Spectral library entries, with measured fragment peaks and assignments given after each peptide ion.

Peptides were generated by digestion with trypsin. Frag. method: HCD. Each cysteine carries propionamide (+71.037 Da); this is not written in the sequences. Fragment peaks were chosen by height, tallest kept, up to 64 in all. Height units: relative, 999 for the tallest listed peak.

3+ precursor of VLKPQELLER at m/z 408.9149
86.0969	999	imm(L/I)
100.1124	28	?
102.0553	63	imm(E)
110.0714	43	?
115.0868	34	?
118.0862	46	?
120.0809	129	?
126.0912	33	?
129.1022	696	?
130.0499	30	?
130.0865	71	?
136.0754	123	?
143.1178	279	?
147.1125	154	?
157.1340	70	?
158.0925	34	y1-NH3
159.0919	47	?
170.0598	40	?
171.1125	60	?
173.1285	65	?
175.1188	210	y1
183.1129	30	?
185.1281	32	?
185.1646	168	a2
187.1072	25	?
187.1439	73	?
197.1278	41	?
199.1802	218	?
201.1231	45	?
207.1127	25	?
213.1593	40	b2
215.1385	49	?
226.1180	68	?
226.1547	44	?
227.1755	70	?
229.1186	43	?
242.1868	70	?
244.1657	217	?
260.1967	45	?
288.2025	34	?
304.1606	41	y2
317.2178	33	?
355.1605	41	internal PQE
377.1865	55	?
385.2188	51	?
391.2023	25	?
407.2284	44	?
417.2460	100	y3
442.7443	131	y7(2+)
446.2605	40	?
478.2667	40	?
498.3003	77	?
506.7934	66	y8(2+)
530.3298	76	y4
559.3235	55	?
591.3494	139	?
629.3848	33	?
646.3761	165	?
659.3688	91	y5
689.3369	25	?
704.4277	45	?
770.4041	34	y6-NH3
787.4265	67	y6
884.4821	359	y7
Probability: 99%

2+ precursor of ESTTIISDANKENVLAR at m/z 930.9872
129.1021	158	?
136.0758	95	?
147.1123	76	?
175.1192	190	y1
185.0913	66	?
185.1276	63	internal LA
215.1385	58	internal TI
217.1330	68	?
235.0743	101	?
244.1277	62	?
245.1281	79	?
246.1548	70	y2
247.1077	60	?
261.1566	195	?
265.1182	243	?
272.1231	63	?
275.1014	74	?
293.1126	267	?
298.1748	58	?
300.1180	93	b3-H2O
359.2379	89	y3
365.1418	105	?
374.1712	87	?
383.1558	247	?
385.2077	66	?
401.1656	477	b4-H2O
419.1785	168	b4
431.1911	69	?
468.2440	61	?
486.2521	71	?
496.2404	203	?
504.2658	121	a5
514.2494	329	b5-H2O
532.2620	123	b5
541.2963	75	?
558.3240	474	?
572.3515	99	y5
609.3188	65	?
665.3560	72	y12(2+)
701.3991	111	y6
705.3918	122	?
772.4213	57	y14(2+)
792.4254	135	?
829.4846	81	y7
863.4641	124	?
866.4564	87	y16(2+)
913.4767	61	?
921.9726	174	precursor-H2O(2+)
943.5353	155	y8
964.5178	84	?
1014.5698	299	y9
1015.5573	81	?
1071.5717	222	?
1078.5480	102	?
1129.5903	256	y10
1199.5901	75	y11-NH3
1216.6271	999	y11
1276.6099	94	?
1312.6804	74	y12-NH3
1329.7108	862	y12
1340.6007	119	?
1442.7946	138	y13
1468.6439	85	?
1543.8280	56	y14
Probability: 99%

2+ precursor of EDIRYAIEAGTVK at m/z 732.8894
102.0555	99	a1
120.0808	239	?
122.0813	149	?
129.1022	642	y1-H2O
130.0862	321	y1-NH3
136.0755	267	imm(Y)
143.1173	82	?
147.1126	597	y1
155.0814	65	?
166.0860	78	?
171.1123	71	?
173.1282	119	internal TV-CO
175.1189	231	?
183.1488	85	?
185.1283	74	internal AI
201.0862	91	internal EA
201.1228	93	internal TV
209.0913	105	?
212.1032	88	?
215.1389	68	?
246.1806	229	y2
274.1029	84	?
347.2281	70	y3
358.1629	71	b3
393.1381	173	?
404.2513	102	y4
411.1508	110	?
457.2281	66	?
475.2885	180	y5
478.2262	91	?
505.1987	78	?
520.2028	91	?
601.8499	89	y11-H2O(2+)
604.3279	75	y6
610.8527	999	y11(2+)
633.2972	85	?
640.3655	119	?
668.3593	254	y12(2+)
704.3600	180	?
714.3629	90	?
715.3560	107	?
723.3723	75	?
723.8826	213	precursor-H2O(2+)
746.4157	85	?
846.4778	65	?
847.4801	66	?
861.4444	112	b7
885.3597	69	?
924.3762	74	?
942.3787	374	?
951.5112	69	y9
975.5197	77	?
990.4886	249	b8
1061.5024	92	?
1074.5853	87	?
1090.5406	78	?
1091.5170	94	?
1118.5345	128	b10
1175.5541	98	?
1201.5856	155	b11-H2O
1203.5361	69	?
1219.5944	232	b11
1290.6661	105	a12
1318.6682	142	b12
Probability: 99%

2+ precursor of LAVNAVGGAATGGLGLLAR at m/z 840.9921
120.0806	40	?
122.0812	21	?
123.7325	38	?
129.1021	82	?
130.0857	20	?
136.0753	55	?
143.1177	34	internal AV-CO
147.1124	23	?
157.1334	51	a2
158.0921	43	y1-NH3
159.0913	26	?
171.1126	29	internal AV
175.1188	66	y1
183.1493	19	?
185.1283	191	b2
186.0871	70	internal NA
211.1431	28	?
214.1186	56	internal VN
215.1396	19	?
239.1748	42	?
240.1344	30	?
246.1555	39	y2
257.1245	27	internal GGAA
257.1605	20	?
268.1290	23	?
284.1968	80	b3
285.1553	237	internal AVN
299.1710	53	?
301.2435	24	?
313.1493	28	?
328.1964	33	?
339.1640	28	?
339.2028	28	?
353.2176	32	?
356.1913	209	internal AVNA
359.2394	39	y3
370.2057	105	?
381.2129	33	b4-NH3
398.2421	60	b4
410.2385	30	?
424.2532	68	?
438.2329	26	?
441.2796	33	a5
452.2465	80	b5-NH3
455.2610	80	?
469.2762	186	b5
523.3224	47	?
529.3450	45	y5
540.3526	20	a6
551.3185	20	b6-NH3
568.3392	25	b6
699.4466	38	y7
756.4720	101	y8
857.5201	143	y9
866.4091	34	?
928.5569	209	y10
999.5894	73	y11
1056.6133	206	y12
1095.6235	33	y13-H2O
1096.6112	21	y13-NH3
1113.6351	999	y13
1212.7048	337	y14
1283.7433	112	y15
1397.7775	83	y16
Probability: 99%

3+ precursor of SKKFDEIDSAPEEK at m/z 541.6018
115.0866	34	?
120.0808	154	imm(F)
122.0812	34	?
129.0657	51	?
129.0916	40	?
129.1021	660	y1-H2O
130.0862	94	y1-NH3
131.0811	61	internal SA-CO
136.0756	90	?
143.0820	39	?
147.1125	120	y1
157.1337	44	?
159.0759	55	internal SA
169.0969	39	internal AP
171.1127	36	?
175.0707	52	?
175.1183	60	?
197.1279	57	?
198.1229	35	b2-H2O
199.1074	101	b2-NH3
214.8718	71	?
215.1384	70	?
216.1337	113	b2
217.0802	31	internal DE-CO
227.1023	196	internal PE
229.1180	45	internal ID
240.1331	81	?
245.0759	71	internal DE
251.6294	32	y4(2+)
256.0919	53	?
258.1436	203	y2-H2O
263.1025	60	internal FD
276.1549	310	y2
283.1430	37	?
314.1326	52	?
344.2296	39	b3
356.1439	279	internal PEE
368.1844	40	b6(2+)
374.1550	34	?
387.1882	47	y3-H2O
391.1952	44	internal KFD
405.1994	55	y3
410.7311	132	?
484.2359	48	y4-H2O
502.2493	999	y4
513.3120	40	?
520.2375	50	internal KFDE
573.2850	198	y5
588.3079	57	b5-H2O
606.3283	113	b5
633.3195	42	?
660.3185	395	y6
697.3473	30	?
717.3565	83	b6-H2O
718.3442	45	b6-NH3
735.3657	303	b6
748.3442	46	?
757.3347	84	y7-H2O
758.3251	38	y7-NH3
773.3890	33	?
775.3466	691	y7
848.4492	37	b7
850.3979	47	?
888.4213	46	y8
Probability: 99%

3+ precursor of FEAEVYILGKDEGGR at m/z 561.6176
120.0808	999	imm(F)
129.1022	130	?
130.0863	38	?
136.0755	153	imm(Y)
143.1177	48	internal LG-CO
147.1127	68	?
155.0814	31	?
159.0918	46	?
171.1134	30	internal LG
173.0921	66	internal EA-CO
174.0548	29	?
175.1189	84	y1
183.1126	70	?
185.1646	26	?
186.0909	88	?
186.1222	29	internal GK
187.0703	30	internal EG
199.1805	31	?
200.1396	25	?
201.0867	181	internal EA
201.1207	35	?
212.1029	44	?
215.1391	25	?
229.1171	34	internal EV
235.1442	41	internal VY-CO
245.0960	50	?
249.1232	462	a2
249.1588	61	internal YI-CO
263.1385	52	internal VY
277.1184	215	b2
277.1540	36	internal YI
289.1612	59	y3
300.1549	154	internal AEV
330.1280	37	internal EAE
348.1555	26	b3
359.1367	53	?
392.1813	32	internal EVY
408.2240	25	?
409.2216	50	?
416.2194	45	y8(2+)
418.2032	122	y4
435.2251	40	?
444.2276	30	?
463.2180	78	internal AEVY
472.7625	30	y9(2+)
504.2695	63	?
533.2303	89	y5
537.2750	73	?
554.2907	50	y10(2+)
576.3016	41	?
603.8273	46	y11(2+)
635.3561	37	?
637.3361	32	?
650.3613	168	?
661.3224	60	y6
703.8661	80	y13(2+)
718.3469	396	y7
763.4451	123	?
768.3770	27	?
831.4299	355	y8
846.4852	30	?
944.5143	145	y9
1107.5786	124	y10
1206.6521	32	y11
Probability: 99%